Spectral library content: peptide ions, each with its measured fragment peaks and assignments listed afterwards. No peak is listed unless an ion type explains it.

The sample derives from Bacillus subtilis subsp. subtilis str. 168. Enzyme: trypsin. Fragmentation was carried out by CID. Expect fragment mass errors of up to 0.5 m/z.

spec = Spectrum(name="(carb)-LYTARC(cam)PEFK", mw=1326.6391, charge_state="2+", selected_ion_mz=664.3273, peakList={1034.55: (100, "b8"), 294.16: (44, "y2"), 586.35: (44, "y9^2+"), 1035.54: (43, "b8 M+1"), 655.18: (29, "prec-H2O^2+"), 1181.58: (25, "b9"), 991.54: (25, "y8-NH3"), 1008.56: (23, "y8"), 808.42: (21, "b6"), 648.45: (20, "b5"), 1182.66: (17, "b9 M+1"), 907.56: (15, "y7"), 1017.42: (15, "b8-NH3"), 520.31: (14, "y4"), 1009.55: (13, "y8 M+1"), 504.72: (12, "y8^2+"), 320.13: (8, "b2"), 836.49: (8, "y6"), 908.57: (8, "y7 M+1"), 276.15: (7, "y2-H2O")})
P(correct): 90%